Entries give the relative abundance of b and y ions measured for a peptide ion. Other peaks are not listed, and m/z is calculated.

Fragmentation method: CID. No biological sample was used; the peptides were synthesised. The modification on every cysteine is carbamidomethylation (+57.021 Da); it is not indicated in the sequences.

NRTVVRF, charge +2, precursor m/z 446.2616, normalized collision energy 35
(166.086,214) (y1)
(236.137,71) (b4 2+)
(271.151,214) (b2)
(322.187,143) (y2)
(363.722,999) (b6 2+)
(372.199,214) (b3)
(389.240,178) (y6 2+)
(421.256,178) (y3)
(471.267,250) (b4)
(520.324,143) (y4)
(570.336,500) (b5)
(621.372,642) (y5)
(726.437,107) (b6)

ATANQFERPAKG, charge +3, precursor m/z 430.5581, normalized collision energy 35
(173.092,120) (b2)
(244.129,30) (b3)
(264.666,20) (y5 2+)
(329.188,40) (y6 2+)
(358.172,30) (b4)
(372.224,90) (y4)
(402.722,50) (y7 2+)
(459.725,50) (b8 2+)
(466.751,30) (y8 2+)
(486.231,30) (b5)
(523.773,270) (y9 2+)
(543.770,30) (b10 2+)
(559.291,999) (y10 2+)
(607.817,20) (b11 2+)
(609.815,150) (y11 2+)
(633.299,40) (b6)
(657.368,40) (y6)

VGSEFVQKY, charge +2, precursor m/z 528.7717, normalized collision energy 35
(157.097,20) (b2)
(182.081,140) (y1)
(244.129,40) (b3)
(310.176,360) (y2)
(373.172,80) (b4)
(438.235,280) (y3)
(450.727,70) (y7 2+)
(479.237,10) (y8 2+)
(520.240,999) (b5)
(537.303,150) (y4)
(619.309,170) (b6)
(684.372,270) (y5)
(747.367,300) (b7)
(813.414,70) (y6)
(875.462,270) (b8)
(900.446,170) (y7)
(957.468,160) (y8)